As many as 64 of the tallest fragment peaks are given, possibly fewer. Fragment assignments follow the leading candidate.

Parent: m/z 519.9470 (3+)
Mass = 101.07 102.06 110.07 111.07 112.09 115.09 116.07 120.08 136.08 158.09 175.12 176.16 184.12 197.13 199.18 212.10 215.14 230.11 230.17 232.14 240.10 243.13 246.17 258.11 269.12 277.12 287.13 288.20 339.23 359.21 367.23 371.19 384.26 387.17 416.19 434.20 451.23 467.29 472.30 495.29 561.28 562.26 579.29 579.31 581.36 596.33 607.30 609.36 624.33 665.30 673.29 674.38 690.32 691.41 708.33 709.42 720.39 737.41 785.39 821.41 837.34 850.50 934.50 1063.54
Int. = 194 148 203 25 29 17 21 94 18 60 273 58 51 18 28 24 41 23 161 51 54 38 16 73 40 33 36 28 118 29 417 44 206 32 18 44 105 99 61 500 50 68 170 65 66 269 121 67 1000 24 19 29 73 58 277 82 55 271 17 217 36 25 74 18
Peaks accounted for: y1 at 175.12 | y3 at 451.23 | y4 at 579.29 | y5 at 708.33 | y6 at 821.41 | y7 at 934.50 | y8 at 1063.54 | b1 at 367.23 | b1++ at 184.12 | b2 at 495.29 | b3 at 624.33 | b4 at 737.41 | b5 at 850.50 | y1-NH3 at 158.09 | y2-NH3 at 287.13 | y3-NH3 at 434.20 | y4-H2O at 561.28 | y4-NH3 at 562.26 | y5-H2O at 690.32 | b3-NH3 at 607.30 | b4-NH3 at 720.39 | a1 at 339.23 | a2 at 467.29 | a3 at 596.33 | a4 at 709.42 | EL-CO internal at 215.14 | QE-CO internal at 230.11 | QE-H2O internal at 240.10 | EL internal at 243.13 | QE internal at 258.11 | FE internal at 277.12 | QEL internal at 371.19 | Imm-Q at 101.07 | Imm-E at 102.06 | Imm-H at 110.07 | Imm-R-NH3 at 112.09 | Imm-F at 120.08 | tag ion at 230.17 | Imm-H isotope at 111.07
Candidate sequences:
1. [+229.1629]-HQELLEQFER, 99%
Mods: a TMT 6/10/11-plex tag on the N-terminus
Error: +2.7 ppm
Explained intensity: 84%
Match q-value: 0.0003
Measured neutral mass: 1556.819 Da

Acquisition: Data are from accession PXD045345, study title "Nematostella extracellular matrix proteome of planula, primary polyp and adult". The sample was sourced from Nematostella vectensis. Sample conditions: material: decellularized mesoglea (extracellular matrix). Digestion was done with trypsin. Recorded on Q Exactive.